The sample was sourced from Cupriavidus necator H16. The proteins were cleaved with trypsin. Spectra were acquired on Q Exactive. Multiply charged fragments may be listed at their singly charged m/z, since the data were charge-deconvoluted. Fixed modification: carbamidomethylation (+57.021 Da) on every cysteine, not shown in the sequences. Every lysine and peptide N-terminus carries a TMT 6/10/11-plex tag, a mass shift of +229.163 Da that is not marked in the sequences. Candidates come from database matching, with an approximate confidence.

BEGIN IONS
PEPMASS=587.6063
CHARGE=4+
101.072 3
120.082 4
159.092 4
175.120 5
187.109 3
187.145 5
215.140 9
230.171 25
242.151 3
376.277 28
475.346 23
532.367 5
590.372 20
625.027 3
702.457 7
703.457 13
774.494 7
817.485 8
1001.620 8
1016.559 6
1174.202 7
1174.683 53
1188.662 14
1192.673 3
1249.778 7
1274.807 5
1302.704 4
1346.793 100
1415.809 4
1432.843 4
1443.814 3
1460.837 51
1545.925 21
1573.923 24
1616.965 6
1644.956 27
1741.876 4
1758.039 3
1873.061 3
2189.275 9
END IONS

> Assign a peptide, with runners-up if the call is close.
KDDKGN[+0.9840]NIALDVK - highly likely; else KDDKGNN[+0.9840]IALDVK - less likely
Too few site-determining ions to place the modification firmly.

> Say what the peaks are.
376.277 is y1, 475.346 is y2, 590.372 is y3, 703.457 is y4, 774.494 is y5, 1001.620 is y7, 702.457 is b2, 817.485 is b3, 1346.793 is b6, 1460.837 is b7, 1573.923 is b8, 1644.956 is b9, 1758.039 is b10, 1873.061 is b11, 625.027 is b11 3+, 1443.814 is b7-NH3, 1432.843 is a7, 1545.925 is a8, 1616.965 is a9, 1174.202 is precursor 2+, 230.171 is cleaved tag

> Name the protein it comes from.
Co-chaperonin GroES (groES, Q0KDR8), residues 48 to 60.

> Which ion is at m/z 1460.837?
m/z: 1460.837 | Ion: b7 | Description: the first 7 residues (KDDKGNN), charge 1+